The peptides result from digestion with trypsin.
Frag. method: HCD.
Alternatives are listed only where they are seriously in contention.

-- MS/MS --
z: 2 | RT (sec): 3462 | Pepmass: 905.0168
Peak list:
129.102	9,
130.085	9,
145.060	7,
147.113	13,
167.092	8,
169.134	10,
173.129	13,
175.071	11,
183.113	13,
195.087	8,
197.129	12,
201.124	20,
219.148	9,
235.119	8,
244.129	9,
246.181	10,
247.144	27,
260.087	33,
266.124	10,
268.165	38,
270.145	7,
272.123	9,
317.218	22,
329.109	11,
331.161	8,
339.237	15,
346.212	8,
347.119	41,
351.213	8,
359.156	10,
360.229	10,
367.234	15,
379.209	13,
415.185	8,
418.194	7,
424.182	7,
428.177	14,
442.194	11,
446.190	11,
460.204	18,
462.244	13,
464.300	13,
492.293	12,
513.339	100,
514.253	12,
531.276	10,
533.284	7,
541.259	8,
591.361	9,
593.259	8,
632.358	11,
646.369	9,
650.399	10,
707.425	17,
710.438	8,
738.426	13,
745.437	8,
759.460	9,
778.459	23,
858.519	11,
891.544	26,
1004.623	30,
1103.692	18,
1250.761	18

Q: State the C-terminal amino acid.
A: Lysine, K.

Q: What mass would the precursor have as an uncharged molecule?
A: 1808.019 Da. Working: subtract the proton mass 1.00728 from the m/z, then multiply by 2.

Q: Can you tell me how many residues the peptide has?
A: 18 residues long.

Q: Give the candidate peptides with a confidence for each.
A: LSSGDVFVILAGHPVAVK
Conf.: 0.99

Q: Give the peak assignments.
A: 147.113: y(1), 246.181: y(2), 317.218: y(3), 513.339: y(5), 650.399: y(6), 707.425: y(7), 778.459: y(8), 891.544: y(9), 1004.623: y(10), 1103.692: y(11), 1250.761: y(12), 201.124: b(2), 460.204: b(5), 129.102: y(1)-H2O, 130.085: y(1)-NH3, 183.113: b(2)-H2O, 270.145: b(3)-H2O, 442.194: b(5)-H2O, 541.259: b(6)-H2O, 173.129: a(2), 145.060: int SG, 167.092: int GH-CO, 169.134: int PV-CO, 175.071: int SS, 195.087: int GH, 197.129: int PV, 219.148: int VF-CO, 235.119: int HP, 247.144: int VF, 260.087: int SGD, 266.124: int AGH, 268.165: int PVA, 272.123: int GDV, 346.212: int VFV, 347.119: int SSGD, 359.156: int SGDV, 360.229: int FVI, 367.234: int PVAV, 379.209: int LAGH

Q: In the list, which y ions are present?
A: y1, y2, y3, y5, y6, y7, y8, y9, y10, y11 and y12.

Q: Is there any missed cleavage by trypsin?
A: Zero missed sites.

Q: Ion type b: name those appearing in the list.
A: b2 and b5.

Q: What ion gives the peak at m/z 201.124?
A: The signal at m/z 201.124 corresponds to b(2), namely the first 2 residues (LS), charge 1+.